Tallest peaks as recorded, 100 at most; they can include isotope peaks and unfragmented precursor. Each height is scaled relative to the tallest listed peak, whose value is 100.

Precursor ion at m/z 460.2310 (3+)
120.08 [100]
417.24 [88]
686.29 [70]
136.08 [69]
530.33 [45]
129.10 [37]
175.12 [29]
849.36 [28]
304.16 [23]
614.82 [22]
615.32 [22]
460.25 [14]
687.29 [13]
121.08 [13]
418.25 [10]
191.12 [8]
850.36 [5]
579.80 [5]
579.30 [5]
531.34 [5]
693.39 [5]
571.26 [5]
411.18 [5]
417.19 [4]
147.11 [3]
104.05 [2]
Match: MREPGDYLIER
Estimated confidence: 99%
Modified residues: none
Calculated mass: 1377.6711 Da
Intensity explained: 63%
Bond coverage: 7 of 10
Protein: Ferredoxin--NADP reductase (fpr-I, Q88MD5)
Measured neutral mass: 1377.671 Da
Residues the ladder does not order: M1-E3, P4-G5
Annotated peaks: 175.12 y1; 304.16 y2; 417.24 y3; 530.33 y4; 693.39 y5; 417.19 b3; 571.26 b5; 686.29 b6; 849.36 b7; 104.05 immonium M; 136.08 immonium Y; 418.25 y3 iso1; 531.34 y4 iso1; 687.29 b6 iso1; 850.36 b7 iso1

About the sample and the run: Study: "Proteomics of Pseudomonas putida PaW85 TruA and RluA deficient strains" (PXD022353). Sample: Pseudomonas putida KT2440. The sample: strain: PaW85 (KT2440 isogenic); material: whole cells; genotype: truA deletion; medium: M9 glucose + casamino acids; time: mid-log phase. Digestion: trypsin. The mass spectrometer was LTQ Orbitrap XL.